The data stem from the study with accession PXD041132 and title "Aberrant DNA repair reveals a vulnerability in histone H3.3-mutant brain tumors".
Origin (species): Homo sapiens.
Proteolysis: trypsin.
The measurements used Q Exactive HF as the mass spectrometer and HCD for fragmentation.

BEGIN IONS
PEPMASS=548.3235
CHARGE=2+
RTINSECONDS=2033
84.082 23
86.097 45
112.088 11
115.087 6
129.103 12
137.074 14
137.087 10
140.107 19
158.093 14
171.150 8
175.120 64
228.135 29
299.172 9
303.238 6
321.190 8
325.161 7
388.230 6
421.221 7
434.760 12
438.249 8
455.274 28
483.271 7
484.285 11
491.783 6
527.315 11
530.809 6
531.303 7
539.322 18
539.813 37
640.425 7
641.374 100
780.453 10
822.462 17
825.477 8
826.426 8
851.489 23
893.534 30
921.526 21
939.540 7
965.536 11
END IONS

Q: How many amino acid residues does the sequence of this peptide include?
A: Number of residues: 11.

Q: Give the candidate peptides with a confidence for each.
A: LNARPGVGGVR, 99%

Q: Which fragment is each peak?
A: immonium L/I 86.097 | immonium R-17 112.088 | y1-17 158.093 | y1 175.120 | b2 228.135 | b3 299.172 | y7^2 321.190 | y4 388.230 | y9^2 434.760 | b4-17 438.249 | b4 455.274 | y10-17^2 483.271 | y10^2 491.783 | precursor-18^2 539.322 | precursor-17^2 539.813 | y7 641.374 | y8-17 780.453 | b9 822.462 | y9-17 851.489 | a10 893.534 | b10 921.526 | y10-17 965.536